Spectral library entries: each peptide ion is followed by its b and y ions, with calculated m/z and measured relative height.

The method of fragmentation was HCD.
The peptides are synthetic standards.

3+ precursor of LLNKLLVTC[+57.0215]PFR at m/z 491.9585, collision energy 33
175.119 22 y1
210.124 8 y3++
227.175 17 b2
290.139 5 y4++
322.187 7 y2
340.663 4 y5++
341.218 2 b3
419.240 100 y3
469.313 24 b4
567.329 4 y9++
579.271 46 y4
582.397 28 b5
624.350 5 y10++
680.318 97 y5
695.481 33 b6
779.387 37 y6
794.550 8 b7
892.471 42 y7
895.598 1 b8
1005.555 30 y8

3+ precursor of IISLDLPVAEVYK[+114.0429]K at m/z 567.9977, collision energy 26
147.113 11 y1
227.175 49 b2
314.207 4 b3
326.195 4 y4++
389.251 10 y2
390.716 3 y5++
426.235 6 y6++
524.295 50 y8++
542.318 31 b5
552.314 42 y3
580.837 11 y9++
638.351 9 y10++
651.382 30 y4
655.403 26 b6
694.893 5 y11++
738.409 100 y12++
752.455 7 b7
780.425 33 y5
794.951 19 y13++
851.462 49 y6
922.561 4 b9
950.531 14 y7
1047.583 70 y8
1051.603 7 b10
1160.667 3 y9
1275.694 7 y10

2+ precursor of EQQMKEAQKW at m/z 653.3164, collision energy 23
205.097 27 y1
258.108 27 b2
333.192 55 y2
386.167 18 b3
524.766 18 y8++
532.288 9 y4
551.271 100 b9++
588.795 36 y9++
645.302 36 b5
661.330 27 y5
774.345 18 b6
789.425 36 y6
845.382 18 b7
920.466 27 y7
973.441 73 b8
1048.524 55 y8
1101.536 27 b9

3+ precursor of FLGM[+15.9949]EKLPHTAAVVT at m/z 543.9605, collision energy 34
110.071 6 imm(H)
120.066 100 y1
219.134 14 y2
261.160 27 b2
318.181 11 b3
465.217 7 b4
535.279 14 b9++
585.802 19 b10++
594.259 4 b5
621.321 49 b11++
656.850 89 y12++
698.383 1 y7
706.374 13 b13++
722.354 3 b6
835.438 8 b7
1069.550 3 b9

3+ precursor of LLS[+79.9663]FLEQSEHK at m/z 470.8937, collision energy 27
147.113 32 y1
227.175 63 b2
284.172 41 y2
394.174 18 b3
500.246 94 y4
509.254 23 y8++
541.242 19 b4
592.753 100 y9++
628.305 68 y5
649.295 38 y10++
757.348 88 y6
870.432 51 y7

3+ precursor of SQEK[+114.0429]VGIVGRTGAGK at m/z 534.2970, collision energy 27
147.113 3 y1
204.134 3 y2
216.098 34 b2
323.685 3 y7++
345.140 6 b3
372.188 4 b6++
373.219 9 y8++
428.730 1 b7++
429.761 4 y9++
433.241 1 y5
458.272 30 y10++
507.806 32 y11++
587.278 5 b4
628.875 30 y12++
646.363 13 y7
686.347 5 b5
693.397 100 y13++
699.378 2 b13++
727.889 3 b14++
743.368 3 b6
745.432 11 y8
856.452 3 b7
858.516 1 y9
915.537 7 y10
1014.605 4 y11

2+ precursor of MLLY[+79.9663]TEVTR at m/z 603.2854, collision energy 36
175.119 45 y1
245.132 44 b2
276.167 17 y2
375.235 28 y3
481.223 19 y7++
605.325 45 y5
848.355 100 y6
961.439 98 y7
1074.523 20 y8

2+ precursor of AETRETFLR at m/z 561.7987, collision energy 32
175.119 32 y1
201.087 9 b2
288.203 2 y2
302.135 1 b3
411.235 1 y6++
435.271 4 y3
458.236 3 b4
461.759 100 y7++
536.319 9 y4
587.278 3 b5
665.362 12 y5
688.326 4 b6
835.394 13 b7
948.479 13 b8